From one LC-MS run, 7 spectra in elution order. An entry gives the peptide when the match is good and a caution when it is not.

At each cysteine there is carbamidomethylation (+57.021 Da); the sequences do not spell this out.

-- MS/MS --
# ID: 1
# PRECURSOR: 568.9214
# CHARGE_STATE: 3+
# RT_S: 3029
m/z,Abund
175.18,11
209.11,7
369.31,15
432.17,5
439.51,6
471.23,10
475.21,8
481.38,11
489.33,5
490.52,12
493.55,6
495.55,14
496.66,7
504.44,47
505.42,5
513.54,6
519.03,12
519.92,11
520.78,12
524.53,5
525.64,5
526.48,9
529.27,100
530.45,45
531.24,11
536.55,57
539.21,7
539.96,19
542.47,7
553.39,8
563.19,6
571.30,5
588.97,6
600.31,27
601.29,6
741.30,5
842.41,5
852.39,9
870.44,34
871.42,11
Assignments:
175.18: y1
432.17: y4
529.27: y5
600.31: y6
519.03: y10^2+
571.30: b5-H3PO4
741.30: b7-H3PO4
870.44: b8-H3PO4
504.44: b9-H3PO4^2+
539.96: b10-H3PO4^2+
369.31: y7^2+ or b9^3+
553.39: b9^2+ or y11-H3PO4^2+
536.55: p-H3PO4^3+
563.19: p-H2O^3+
530.45: y5 M+1
601.29: y6 M+1
871.42: b8-H3PO4 M+1
Leading candidate: ERESS[Phospho]IGEHAPGAER
How sure: weak
Other candidates: ERES[Phospho]SIGEHAPGAER - weak

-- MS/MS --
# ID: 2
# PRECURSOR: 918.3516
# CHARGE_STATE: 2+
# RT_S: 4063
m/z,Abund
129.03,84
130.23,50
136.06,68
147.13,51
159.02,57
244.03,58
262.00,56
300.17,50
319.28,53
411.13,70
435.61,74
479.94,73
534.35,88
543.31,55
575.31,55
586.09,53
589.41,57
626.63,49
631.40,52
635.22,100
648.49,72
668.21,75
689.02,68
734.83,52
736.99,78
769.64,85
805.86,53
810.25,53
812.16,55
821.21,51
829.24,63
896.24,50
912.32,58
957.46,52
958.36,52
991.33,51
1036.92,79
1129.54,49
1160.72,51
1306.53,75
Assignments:
147.13: y1
262.00: y2
319.28: y3
534.35: y5
129.03: y1-H2O
589.41: y11-H3PO4^2+
1306.53: y12-H3PO4
159.02: imm(W)
Leading candidate: GMGWES[Phospho]DSEQDSKGDK
How sure: weak
Other candidates: GMGWESDS[Phospho]EQDSKGDK - very weak

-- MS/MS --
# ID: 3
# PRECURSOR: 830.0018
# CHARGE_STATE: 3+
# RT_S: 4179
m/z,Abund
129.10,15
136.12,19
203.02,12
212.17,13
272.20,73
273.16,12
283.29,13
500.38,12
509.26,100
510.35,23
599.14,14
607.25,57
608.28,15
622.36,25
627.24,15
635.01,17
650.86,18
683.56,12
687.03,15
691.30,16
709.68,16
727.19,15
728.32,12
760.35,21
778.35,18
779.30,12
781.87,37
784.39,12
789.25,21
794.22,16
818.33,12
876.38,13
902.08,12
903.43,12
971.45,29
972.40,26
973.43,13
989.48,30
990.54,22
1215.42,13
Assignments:
272.20: y2
607.25: y5
794.22: y14^2+
203.02: b2
627.24: b6
989.48: b10
1215.42: b12
509.26: y5-H3PO4
622.36: y6-H3PO4
876.38: y8-H3PO4
971.45: b10-H2O
635.01: b13-H2O^2+
990.54: b10 M+1
Leading candidate: SDESAHTSSSPEANNSS[Phospho]LPAS[Phospho]PR
How sure: weak
Other candidates: SDESAHTSSSPEANNS[Phospho]SLPAS[Phospho]PR - weak

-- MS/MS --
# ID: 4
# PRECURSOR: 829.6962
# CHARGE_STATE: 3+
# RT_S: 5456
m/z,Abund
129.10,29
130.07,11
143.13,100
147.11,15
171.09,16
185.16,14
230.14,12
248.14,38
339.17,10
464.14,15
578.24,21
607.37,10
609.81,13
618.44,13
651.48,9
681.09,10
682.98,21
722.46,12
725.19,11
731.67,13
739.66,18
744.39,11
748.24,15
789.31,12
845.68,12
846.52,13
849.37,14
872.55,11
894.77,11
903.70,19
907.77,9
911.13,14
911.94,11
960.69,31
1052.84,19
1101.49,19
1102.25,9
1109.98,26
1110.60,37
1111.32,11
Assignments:
147.11: y1
248.14: y2
464.14: y4
578.24: y5
748.24: y7
849.37: y8
682.98: y12^2+
739.66: y13^2+
789.31: y14^2+
903.70: y16^2+
960.69: y17^2+
1101.49: y19^2+
171.09: b2
911.13: b8
129.10: y1-H2O
230.14: y2-H2O
1109.98: y20-H3PO4^2+
143.13: a2
Leading candidate: GIDS[Phospho]DNDNVIREDDTGINTDTK
How sure: very strong
Calculated mass: 2486.0446 Da
Bonds covered: 13 of 21
Order taken from the database: G1-I2, S4-D5, D7-N8, R11-D14, G16-I17, T19-D20

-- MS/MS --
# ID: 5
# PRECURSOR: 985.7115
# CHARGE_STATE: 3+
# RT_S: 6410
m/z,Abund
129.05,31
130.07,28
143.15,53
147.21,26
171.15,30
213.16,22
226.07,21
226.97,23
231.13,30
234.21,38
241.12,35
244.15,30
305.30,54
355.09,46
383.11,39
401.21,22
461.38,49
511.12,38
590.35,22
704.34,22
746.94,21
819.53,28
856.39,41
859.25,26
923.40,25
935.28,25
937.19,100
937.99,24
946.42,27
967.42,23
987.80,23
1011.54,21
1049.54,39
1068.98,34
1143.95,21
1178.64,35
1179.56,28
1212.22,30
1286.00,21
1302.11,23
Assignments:
147.21: y1
234.21: y2
305.30: y3
461.38: y5
231.13: y5^2+
590.35: y6
704.34: y7
819.53: y8
1049.54: y10
1178.64: y11
746.94: y14^2+
171.15: b2
401.21: b4
1011.54: b18^2+
1068.98: b19^2+
143.15: a2
1179.56: y11 M+1
Leading candidate: GLETIDNGAES[Phospho]S[Phospho]ENEAEDDDNEGVASK
How sure: moderate
Other candidates: GLET[Phospho]IDNGAES[Phospho]SENEAEDDDNEGVASK - very weak; GLET[Phospho]IDNGAESS[Phospho]ENEAEDDDNEGVASK - very weak

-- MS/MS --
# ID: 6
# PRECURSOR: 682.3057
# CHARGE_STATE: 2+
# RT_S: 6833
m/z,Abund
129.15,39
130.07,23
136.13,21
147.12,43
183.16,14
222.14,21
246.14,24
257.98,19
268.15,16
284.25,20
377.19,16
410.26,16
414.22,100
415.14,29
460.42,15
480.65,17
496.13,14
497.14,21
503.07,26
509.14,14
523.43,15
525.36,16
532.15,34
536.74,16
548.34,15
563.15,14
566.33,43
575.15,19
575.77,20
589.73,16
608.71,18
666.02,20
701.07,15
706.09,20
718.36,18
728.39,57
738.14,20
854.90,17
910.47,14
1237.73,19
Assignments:
147.12: y1
246.14: y2
414.22: y4
728.39: y7
129.15: y1-H2O
910.47: y9-H2O
589.73: y11-H3PO4^2+
415.14: y4 M+1
Leading candidate: SS[Phospho]T[Phospho]SLSNLPAVK
How sure: very weak
Other candidates: S[Phospho]S[Phospho]TSLSNLPAVK - very weak; S[Phospho]ST[Phospho]SLSNLPAVK - very weak; SS[Phospho]TS[Phospho]LSNLPAVK - very weak

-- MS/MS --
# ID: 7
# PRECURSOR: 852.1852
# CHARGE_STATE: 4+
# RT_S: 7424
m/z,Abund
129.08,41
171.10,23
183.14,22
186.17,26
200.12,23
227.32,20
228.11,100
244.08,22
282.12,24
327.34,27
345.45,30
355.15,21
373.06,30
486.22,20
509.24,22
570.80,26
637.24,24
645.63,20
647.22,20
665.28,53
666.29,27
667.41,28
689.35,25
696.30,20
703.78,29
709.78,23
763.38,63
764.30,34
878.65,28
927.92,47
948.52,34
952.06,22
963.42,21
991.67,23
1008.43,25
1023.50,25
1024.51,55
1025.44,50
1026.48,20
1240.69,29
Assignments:
345.45: y3
763.38: y7
948.52: y9
927.92: y18^2+
991.67: y19^2+
228.11: b2
327.34: b3
129.08: y1-H2O
665.28: y7-H3PO4
963.42: y10-H3PO4
878.65: y18-H3PO4^2+
200.12: a2
764.30: y7 M+1
Leading candidate: INVEDQESEYSEKPLGLGIELLGKPGPS[Phospho]PTK isolated at M+1
How sure: strong
Calculated mass: 3403.6800 Da
Bonds covered: 7 of 30
Order taken from the database: I1-N2, E4-E12, P14-L22, G23-K24, P25-S28, P29-K31

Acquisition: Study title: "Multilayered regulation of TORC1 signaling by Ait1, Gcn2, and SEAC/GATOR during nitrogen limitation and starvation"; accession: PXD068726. The sample comes from Saccharomyces cerevisiae. The protease here was trypsin. Instrument of acquisition: Orbitrap Fusion Lumos. Low-resolution MS/MS; allow 0.5 m/z on fragment masses.